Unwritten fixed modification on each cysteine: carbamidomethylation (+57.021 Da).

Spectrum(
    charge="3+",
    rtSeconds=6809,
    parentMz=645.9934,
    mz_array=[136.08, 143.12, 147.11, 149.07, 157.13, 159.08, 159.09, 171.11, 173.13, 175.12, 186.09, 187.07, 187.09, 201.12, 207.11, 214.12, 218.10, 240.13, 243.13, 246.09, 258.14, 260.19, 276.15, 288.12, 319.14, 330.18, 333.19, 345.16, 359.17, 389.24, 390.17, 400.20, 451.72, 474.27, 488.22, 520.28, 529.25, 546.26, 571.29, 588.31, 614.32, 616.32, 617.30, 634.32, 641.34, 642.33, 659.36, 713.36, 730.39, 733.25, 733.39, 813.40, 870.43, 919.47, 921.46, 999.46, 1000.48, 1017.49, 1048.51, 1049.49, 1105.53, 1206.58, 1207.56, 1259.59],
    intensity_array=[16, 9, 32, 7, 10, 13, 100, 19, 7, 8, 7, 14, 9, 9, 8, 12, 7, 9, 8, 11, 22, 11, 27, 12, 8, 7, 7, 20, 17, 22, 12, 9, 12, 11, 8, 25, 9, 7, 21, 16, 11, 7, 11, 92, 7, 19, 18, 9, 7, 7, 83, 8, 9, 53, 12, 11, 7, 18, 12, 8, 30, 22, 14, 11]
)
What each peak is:
- 159.09: Imm-W
- 634.32: y5
- 733.39: y6
- 919.47: y7
- 147.11: y1
- 1105.53: y9
- 276.15: y2
- 520.28: y4
- 389.24: y3
- 1206.58: y10
- 571.29: b6-NH3
- 345.16: int(VNM)
- 171.11: b2
- 659.36: b7
- 1017.49: b11
- 359.17: int(NMI)
- 588.31: b6
- 187.07: int(GE)
- 159.08: int(TG)
- 214.12: int(VN)
- 390.17: int(GFNA)
- 1048.51: y8
- 451.72: y7-NH3++
- 288.12: int(TGE)
- 617.30: y5-NH3
- 246.09: int(NM)
- 474.27: b5
- 713.36: b8-NH3
- 143.12: a2
- 243.13: int(IE)
- 488.22: int(NMIE)
- 319.14: int(GFN)
- 641.34: b7-H2O
- 186.09: int(NA)
- 218.10: int(NM-CO)
- 730.39: b8
Best hit: IGVGFNAATGEWVNMIEK
Probability: 0.99
Mods: none; Elemental formula: C87H134N22O26S; Mass error: +1.2 ppm; Bond coverage: 14 of 17; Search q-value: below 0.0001; Species: Bacillus atrophaeus; Measured neutral mass: 1934.958 Da; Order not shown by the fragments: I1-G2, V3-F5

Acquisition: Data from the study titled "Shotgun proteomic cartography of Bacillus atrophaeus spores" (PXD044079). organism=Bacillus atrophaeus ATCC 9372. Experimental condition: strain: ATCC 9372; material: spores; extract: SDS-PAGE single band, trypsin digest. enzyme=trypsin. The instrument in this experiment was Q Exactive HF.